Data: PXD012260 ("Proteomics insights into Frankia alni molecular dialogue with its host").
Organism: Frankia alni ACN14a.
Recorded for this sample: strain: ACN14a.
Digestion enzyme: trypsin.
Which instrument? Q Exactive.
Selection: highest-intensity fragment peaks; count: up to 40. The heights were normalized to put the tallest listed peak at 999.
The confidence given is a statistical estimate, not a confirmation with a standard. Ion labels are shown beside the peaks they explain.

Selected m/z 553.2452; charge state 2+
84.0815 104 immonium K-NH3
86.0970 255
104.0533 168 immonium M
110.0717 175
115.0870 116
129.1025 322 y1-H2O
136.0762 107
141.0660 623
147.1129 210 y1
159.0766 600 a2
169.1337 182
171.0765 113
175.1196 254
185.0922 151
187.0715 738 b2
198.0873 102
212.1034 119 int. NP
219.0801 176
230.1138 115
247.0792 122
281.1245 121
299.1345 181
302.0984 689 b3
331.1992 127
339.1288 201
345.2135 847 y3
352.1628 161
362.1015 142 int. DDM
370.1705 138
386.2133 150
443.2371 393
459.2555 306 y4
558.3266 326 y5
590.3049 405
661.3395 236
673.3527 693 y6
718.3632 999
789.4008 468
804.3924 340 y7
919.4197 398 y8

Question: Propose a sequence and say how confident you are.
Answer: ADDMDVNPTK (0.99)
Apparently also in the isolation window: GGTTAGAFGPGGR, charge 2, m/z 553.27; its peaks: y1 (175.1196), y4 (386.2133), y5 (443.2371), y6 (590.3049), y7 (661.3395), y8 (718.3632), y9 (789.4008)